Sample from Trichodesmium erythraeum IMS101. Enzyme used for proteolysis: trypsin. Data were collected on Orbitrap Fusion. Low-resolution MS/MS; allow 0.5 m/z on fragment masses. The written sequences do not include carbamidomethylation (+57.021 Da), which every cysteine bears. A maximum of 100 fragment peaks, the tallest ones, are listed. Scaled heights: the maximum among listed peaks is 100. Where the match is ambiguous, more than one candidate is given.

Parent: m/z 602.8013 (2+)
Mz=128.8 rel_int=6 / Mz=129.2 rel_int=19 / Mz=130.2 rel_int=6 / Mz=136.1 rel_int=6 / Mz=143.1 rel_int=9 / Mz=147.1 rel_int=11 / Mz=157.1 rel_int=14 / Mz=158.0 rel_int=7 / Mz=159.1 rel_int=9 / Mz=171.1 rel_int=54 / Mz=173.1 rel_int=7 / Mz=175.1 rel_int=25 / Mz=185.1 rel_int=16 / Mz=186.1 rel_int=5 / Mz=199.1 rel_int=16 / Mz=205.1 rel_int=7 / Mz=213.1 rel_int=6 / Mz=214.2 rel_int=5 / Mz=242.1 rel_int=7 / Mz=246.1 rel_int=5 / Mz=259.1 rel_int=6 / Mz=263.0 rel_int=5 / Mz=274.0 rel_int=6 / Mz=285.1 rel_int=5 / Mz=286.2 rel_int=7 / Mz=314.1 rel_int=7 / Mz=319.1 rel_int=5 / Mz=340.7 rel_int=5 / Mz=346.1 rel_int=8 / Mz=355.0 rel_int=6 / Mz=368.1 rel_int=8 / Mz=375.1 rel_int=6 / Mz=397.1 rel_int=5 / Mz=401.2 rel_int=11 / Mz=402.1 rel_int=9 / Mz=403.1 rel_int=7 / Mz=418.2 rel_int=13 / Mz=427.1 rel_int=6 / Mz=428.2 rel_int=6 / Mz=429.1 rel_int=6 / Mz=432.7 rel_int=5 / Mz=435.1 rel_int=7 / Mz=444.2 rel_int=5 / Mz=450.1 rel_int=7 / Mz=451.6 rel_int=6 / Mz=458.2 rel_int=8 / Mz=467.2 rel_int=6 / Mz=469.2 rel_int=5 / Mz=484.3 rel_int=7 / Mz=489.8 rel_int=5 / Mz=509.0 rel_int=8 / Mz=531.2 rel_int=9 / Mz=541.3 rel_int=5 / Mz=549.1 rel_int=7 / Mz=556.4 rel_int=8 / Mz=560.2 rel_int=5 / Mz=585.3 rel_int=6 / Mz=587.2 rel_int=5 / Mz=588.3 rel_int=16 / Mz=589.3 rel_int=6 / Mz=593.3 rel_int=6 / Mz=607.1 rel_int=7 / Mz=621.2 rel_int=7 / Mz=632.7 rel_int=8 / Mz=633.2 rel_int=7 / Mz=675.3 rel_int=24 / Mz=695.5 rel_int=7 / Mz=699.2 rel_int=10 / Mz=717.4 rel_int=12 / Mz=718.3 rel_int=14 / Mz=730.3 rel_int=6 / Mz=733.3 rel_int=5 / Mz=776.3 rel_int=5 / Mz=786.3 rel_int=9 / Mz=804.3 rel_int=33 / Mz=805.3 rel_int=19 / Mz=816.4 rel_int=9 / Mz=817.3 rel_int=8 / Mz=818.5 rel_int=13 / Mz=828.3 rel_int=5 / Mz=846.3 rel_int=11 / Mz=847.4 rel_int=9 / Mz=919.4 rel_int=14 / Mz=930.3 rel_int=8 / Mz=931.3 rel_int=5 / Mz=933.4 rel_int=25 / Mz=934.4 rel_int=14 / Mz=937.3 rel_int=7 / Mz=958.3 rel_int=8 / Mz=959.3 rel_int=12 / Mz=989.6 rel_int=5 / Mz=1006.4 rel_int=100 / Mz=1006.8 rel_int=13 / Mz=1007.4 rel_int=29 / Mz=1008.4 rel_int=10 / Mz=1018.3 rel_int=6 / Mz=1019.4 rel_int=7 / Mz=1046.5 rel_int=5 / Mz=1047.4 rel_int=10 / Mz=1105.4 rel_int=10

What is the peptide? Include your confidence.
* VVSDESWQVR | confident, 99%

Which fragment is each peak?
- y1, 175.1
- y4, 588.3
- y5, 675.3
- y6, 804.3
- y7, 919.4
- y8, 1006.4
- y9, 1105.4
- b2, 199.1
- b3, 286.2
- b4, 401.2
- y1-H2O, 157.1
- a2, 171.1
- immonium W, 159.1
- y6 isotope, 805.3